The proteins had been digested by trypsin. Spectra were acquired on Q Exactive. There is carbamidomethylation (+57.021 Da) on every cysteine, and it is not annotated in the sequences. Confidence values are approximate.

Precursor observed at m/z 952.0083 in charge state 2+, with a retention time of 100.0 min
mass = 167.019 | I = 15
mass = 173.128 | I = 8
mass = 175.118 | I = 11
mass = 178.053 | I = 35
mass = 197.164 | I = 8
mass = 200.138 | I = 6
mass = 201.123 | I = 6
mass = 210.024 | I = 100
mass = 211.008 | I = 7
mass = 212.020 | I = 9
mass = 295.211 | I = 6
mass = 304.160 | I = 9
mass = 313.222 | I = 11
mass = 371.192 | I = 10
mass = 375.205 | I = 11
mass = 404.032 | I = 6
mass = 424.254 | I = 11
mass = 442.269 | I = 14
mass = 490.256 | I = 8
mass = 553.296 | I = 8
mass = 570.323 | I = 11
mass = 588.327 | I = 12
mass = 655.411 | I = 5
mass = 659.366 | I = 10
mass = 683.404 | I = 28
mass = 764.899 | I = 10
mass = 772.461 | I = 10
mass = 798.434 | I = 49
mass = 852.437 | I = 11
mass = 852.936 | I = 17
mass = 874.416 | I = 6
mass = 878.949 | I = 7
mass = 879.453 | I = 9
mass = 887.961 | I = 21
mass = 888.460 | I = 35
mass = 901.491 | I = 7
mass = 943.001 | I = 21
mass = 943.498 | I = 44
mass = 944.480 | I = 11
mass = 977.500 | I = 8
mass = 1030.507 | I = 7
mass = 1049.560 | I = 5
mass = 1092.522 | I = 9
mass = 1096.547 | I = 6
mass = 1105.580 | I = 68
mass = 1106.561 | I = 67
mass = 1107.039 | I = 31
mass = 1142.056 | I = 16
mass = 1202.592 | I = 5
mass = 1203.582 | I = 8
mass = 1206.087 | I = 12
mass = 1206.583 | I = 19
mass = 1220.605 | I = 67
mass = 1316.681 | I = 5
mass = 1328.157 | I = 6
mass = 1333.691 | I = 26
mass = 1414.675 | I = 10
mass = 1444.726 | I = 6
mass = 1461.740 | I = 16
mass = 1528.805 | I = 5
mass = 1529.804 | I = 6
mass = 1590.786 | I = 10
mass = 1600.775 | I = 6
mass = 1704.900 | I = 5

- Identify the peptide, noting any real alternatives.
  - KALEQLN[+0.9840]GFELAGRPMK (prob. 0.99)

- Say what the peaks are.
  200.138 is b2, 295.211 is b3-H2O, 313.222 is b3, 371.192 is internal-LEQ, 375.205 is y3, 424.254 is b4-H2O, 442.269 is b4, 553.296 is y10²⁺, 570.323 is b5, 588.327 is y5, 655.411 is a6, 659.366 is y6, 683.404 is b6, 764.899 is b14²⁺, 798.434 is b7, 852.437 is y15²⁺, 852.936 is y15²⁺+i, 878.949 is b16²⁺, 879.453 is y16-NH3²⁺, 887.961 is y16²⁺, 888.460 is y16²⁺+i, 901.491 is y8, 943.001 is p-H2O²⁺, 943.498 is p-NH3²⁺, 1105.580 is y10, 1202.592 is y11-H2O, 1203.582 is y11-NH3, 1220.605 is y11, 1333.691 is y12, 1444.726 is y13-NH3, 1461.740 is y13, 1528.805 is b14, 1529.804 is b14+i, 1590.786 is y14